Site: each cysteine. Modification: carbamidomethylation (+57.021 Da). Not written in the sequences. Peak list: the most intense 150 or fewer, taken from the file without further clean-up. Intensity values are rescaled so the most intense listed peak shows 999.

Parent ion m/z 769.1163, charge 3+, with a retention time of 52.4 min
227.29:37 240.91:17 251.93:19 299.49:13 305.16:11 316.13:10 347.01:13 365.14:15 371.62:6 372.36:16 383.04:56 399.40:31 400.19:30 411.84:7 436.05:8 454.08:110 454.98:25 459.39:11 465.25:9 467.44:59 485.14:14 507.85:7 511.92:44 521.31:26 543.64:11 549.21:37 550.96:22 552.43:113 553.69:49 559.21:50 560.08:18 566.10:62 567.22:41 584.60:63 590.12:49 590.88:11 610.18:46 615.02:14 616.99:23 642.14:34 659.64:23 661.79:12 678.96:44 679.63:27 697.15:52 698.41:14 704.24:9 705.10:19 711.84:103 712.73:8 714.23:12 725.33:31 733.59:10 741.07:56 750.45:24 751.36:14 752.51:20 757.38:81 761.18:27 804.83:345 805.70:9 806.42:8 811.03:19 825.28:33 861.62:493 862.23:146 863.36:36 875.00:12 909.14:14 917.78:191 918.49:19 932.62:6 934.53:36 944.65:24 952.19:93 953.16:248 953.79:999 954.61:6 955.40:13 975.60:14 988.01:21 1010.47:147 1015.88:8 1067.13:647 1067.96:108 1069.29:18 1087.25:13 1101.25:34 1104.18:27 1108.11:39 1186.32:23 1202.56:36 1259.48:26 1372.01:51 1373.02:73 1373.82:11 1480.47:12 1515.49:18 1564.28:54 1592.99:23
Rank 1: TANIALIQYVDGIKTYIIAPK, confident
Modifications: none | Calculated monoisotopic mass: 2304.3093 Da | Error: +7.7 ppm | Share of listed intensity explained: 52% | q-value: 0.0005 | Organism: Trichococcus patagoniensis | Precursor neutral mass: 2304.327 Da
Peak assignments: 552.43: y10(2+), 610.18: y11(2+), 659.64: y12(2+), 741.07: y13(2+), 804.83: y14(2+), 861.62: y15(2+), 953.79: y17(2+), 1010.47: y18(2+), 1067.13: y19(2+), 584.60: b6, 1373.02: b13, 227.29: y2-17, 679.63: b7-18, 1373.82: b13 M+1

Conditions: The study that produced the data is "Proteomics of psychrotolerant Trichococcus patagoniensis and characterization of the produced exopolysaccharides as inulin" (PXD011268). The sample under study is from Trichococcus patagoniensis. The sample: strain: DSM 18806T; material: cells; treatment: growth at 30 °C; extract: French press lysate, in-gel tryptic digest; fraction: gel slice d. Enzyme: trypsin. Instrument: LTQ Orbitrap; fragmentation: CID. Expect fragment mass errors of up to 0.5 m/z.